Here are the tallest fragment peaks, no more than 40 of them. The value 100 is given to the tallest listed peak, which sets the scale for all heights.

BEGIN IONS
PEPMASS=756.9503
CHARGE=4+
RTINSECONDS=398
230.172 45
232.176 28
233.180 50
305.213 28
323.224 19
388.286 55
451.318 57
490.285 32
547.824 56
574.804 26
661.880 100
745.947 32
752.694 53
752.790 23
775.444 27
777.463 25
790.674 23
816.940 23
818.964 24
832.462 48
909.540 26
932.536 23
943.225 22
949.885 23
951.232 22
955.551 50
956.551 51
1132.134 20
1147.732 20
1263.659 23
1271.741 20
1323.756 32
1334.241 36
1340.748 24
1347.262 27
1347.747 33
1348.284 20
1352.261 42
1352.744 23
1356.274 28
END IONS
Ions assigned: 451.318 is y1 +K[+304.2071], 1147.732 is y4 +TYK[+304.2071], 909.540 is y10^2, 547.824 is b4^2, 661.880 is b6^2 +LD, 775.444 is b8^2 +IN, 832.462 is b9^2 +N, 752.694 is p-17^4, 305.213 is tag ion
Peptide candidates:
#1 [+304.2071]-NK[+304.2071]QDLDINNITTYK[+304.2071]K[+304.2071] (very high)
Precursor error: -1.3 ppm
Bonds covered: 7 of 14
Source protein: Calbindin (CALB1, P05937)
Location: 222-236
Protein's organism: Homo sapiens
Measured neutral mass: 3023.772 Da

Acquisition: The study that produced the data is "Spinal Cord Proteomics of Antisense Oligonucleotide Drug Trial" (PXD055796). The sample analysed here came from Homo sapiens. The sample: run type: fraction series; material: spinal cord tissue; extract: high-pH reversed-phase peptide fraction; fraction: 24. The protease here was trypsin. The mass spectrometer used was Orbitrap Astral, with HCD as the fragmentation method.